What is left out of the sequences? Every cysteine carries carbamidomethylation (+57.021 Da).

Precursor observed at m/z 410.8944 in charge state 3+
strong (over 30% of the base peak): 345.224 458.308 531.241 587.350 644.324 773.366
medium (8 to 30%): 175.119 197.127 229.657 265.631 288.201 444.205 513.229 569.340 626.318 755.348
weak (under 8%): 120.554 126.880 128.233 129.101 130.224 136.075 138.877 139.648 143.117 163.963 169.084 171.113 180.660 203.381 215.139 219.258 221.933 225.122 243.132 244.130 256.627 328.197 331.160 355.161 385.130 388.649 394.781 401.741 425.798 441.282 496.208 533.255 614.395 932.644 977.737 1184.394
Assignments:
  175.119 y1 +R
  288.201 y2 +I
  345.224 y3 +G
  458.308 y4 +I
  229.657 y4^2+
  587.350 y5 +E
  244.130 b2 +KD
  444.205 b4 +AE
  531.241 b5 +S
  644.324 b6 +L
  773.366 b7 +E
  328.197 y3-NH3
  441.282 y4-NH3
  569.340 y5-H2O
  513.229 b5-H2O
  626.318 b6-H2O
  755.348 b7-H2O
  143.117 internal IG-CO
  171.113 internal IG
  215.139 internal LE-CO
  225.122 internal LE-H2O
  243.132 internal LE
Peptide: KDAESLEIGIR, firm, 99%
Mods: none | Formula: C52H91N15O19 | Theoretical neutral mass: 1229.6616 Da | Mass error: -0.2 ppm | Matched intensity: 85% | Backbone bonds with an ion: 8 of 10 | Taxon: Schizosaccharomyces pombe | Precursor neutral mass: 1229.661 Da

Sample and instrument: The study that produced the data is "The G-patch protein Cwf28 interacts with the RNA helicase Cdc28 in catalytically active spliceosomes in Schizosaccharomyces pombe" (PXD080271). The sample was prepared from Schizosaccharomyces pombe. The sample: strain: h- cwf28-TAP::KanMX4; genotype: Cwf28 C-terminally TAP-tagged; material: tandem affinity purification eluate from cells; treatment: bait: Cwf28-TAP; medium: YE + 5S, 32 °C; extract: tandem affinity purification, tryptic digest. Protein cleavage by trypsin. Acquired on LTQ Orbitrap Elite with HCD.